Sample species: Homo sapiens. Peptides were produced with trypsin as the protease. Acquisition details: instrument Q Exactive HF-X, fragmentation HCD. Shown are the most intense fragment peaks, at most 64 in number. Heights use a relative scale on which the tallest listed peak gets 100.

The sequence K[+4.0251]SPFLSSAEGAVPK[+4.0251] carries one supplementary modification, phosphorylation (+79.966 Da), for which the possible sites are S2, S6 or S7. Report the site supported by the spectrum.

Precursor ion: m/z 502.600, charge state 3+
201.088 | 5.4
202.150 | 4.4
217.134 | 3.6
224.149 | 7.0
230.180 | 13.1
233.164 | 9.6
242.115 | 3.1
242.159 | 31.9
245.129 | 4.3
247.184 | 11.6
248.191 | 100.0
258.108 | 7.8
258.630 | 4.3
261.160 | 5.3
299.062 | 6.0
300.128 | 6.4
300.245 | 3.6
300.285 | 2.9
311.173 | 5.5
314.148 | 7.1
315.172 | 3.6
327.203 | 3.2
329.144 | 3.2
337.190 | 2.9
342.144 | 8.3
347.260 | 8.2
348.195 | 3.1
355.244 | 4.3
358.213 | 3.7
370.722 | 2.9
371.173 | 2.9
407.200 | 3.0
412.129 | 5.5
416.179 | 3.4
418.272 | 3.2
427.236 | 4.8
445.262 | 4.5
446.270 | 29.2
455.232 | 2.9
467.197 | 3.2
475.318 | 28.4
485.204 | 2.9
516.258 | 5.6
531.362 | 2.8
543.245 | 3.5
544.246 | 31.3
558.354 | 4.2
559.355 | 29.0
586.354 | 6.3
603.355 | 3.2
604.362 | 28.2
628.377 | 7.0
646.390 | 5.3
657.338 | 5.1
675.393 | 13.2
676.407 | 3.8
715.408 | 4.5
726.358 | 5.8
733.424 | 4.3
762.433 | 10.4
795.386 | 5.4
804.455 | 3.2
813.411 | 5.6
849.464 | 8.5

Modification site S2, peptide K[+4.0251]S[+79.9663]PFLSSAEGAVPK[+4.0251]. Evidence: b2 at 300.128, b4 at 544.246 and y9 at 849.464. Fits S2. Does not fit S6. Agreement with b4 at 544.246, y8 at 762.433 and y9 at 849.464 is found for S2 but not for S7.

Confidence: confident, 99%
Identified fragments: 201.088 int AE; 202.150 b2-H3PO4; 217.134 int PF-CO; 230.180 y2-H2O; 233.164 int FL-CO; 245.129 int PF; 248.191 y2; 258.108 int AEG; 261.160 int FL; 300.128 b2; 329.144 int AEGA; 347.260 y3; 348.195 int FLS; 358.213 int PFL; 407.200 b7-H2O++; 412.129 int S[+79.9663]PF; 446.270 b4-H3PO4; 475.318 y5; 544.246 b4; 559.355 b5-H3PO4; 586.354 y6-H2O; 604.362 y6; 646.390 b6-H3PO4; 657.338 b5; 675.393 y7; 726.358 b6-H2O; 733.424 b7-H3PO4; 762.433 y8; 804.455 b8-H3PO4; 849.464 y9